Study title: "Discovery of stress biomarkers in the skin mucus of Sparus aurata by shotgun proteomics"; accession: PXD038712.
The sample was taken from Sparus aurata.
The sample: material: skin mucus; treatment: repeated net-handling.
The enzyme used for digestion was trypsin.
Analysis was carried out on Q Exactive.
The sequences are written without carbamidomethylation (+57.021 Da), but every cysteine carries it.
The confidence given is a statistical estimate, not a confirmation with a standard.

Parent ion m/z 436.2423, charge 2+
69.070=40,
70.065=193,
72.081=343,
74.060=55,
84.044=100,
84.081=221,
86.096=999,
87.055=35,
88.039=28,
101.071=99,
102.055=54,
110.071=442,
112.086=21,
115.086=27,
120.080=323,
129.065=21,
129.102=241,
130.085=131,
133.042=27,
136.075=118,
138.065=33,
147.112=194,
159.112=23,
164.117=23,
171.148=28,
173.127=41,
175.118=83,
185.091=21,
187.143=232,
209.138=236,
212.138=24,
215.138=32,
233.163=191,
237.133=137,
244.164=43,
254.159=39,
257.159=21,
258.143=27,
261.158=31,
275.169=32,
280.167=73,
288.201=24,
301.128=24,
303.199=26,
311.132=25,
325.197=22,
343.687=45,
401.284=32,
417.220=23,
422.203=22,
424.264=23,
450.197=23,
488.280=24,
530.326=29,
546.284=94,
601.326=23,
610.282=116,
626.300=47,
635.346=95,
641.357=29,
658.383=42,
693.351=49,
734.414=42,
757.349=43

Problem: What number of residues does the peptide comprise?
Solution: It contains 8 residues.

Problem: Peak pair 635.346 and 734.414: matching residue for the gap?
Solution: The gap equals 99.068 and corresponds to valine (V), which has a residue mass of 99.068.

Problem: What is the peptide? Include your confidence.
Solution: HVFGQGVK 0.99

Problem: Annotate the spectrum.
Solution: 72.081 [immonium V], 84.044 [immonium Q-NH3], 84.081 [immonium K-NH3], 101.071 [immonium Q], 110.071 [immonium H], 120.080 [immonium F], 129.102 [y1-H2O], 130.085 [y1-NH3], 147.112 [y1], 209.138 [a2], 237.133 [b2], 303.199 [y3], 488.280 [y5], 626.300 [b6], 635.346 [y6], 734.414 [y7]

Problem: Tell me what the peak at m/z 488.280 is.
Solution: The ion observed at m/z 488.280 is y5. It represents the last 5 residues (GQGVK), charge 1+.

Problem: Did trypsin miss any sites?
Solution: No, none.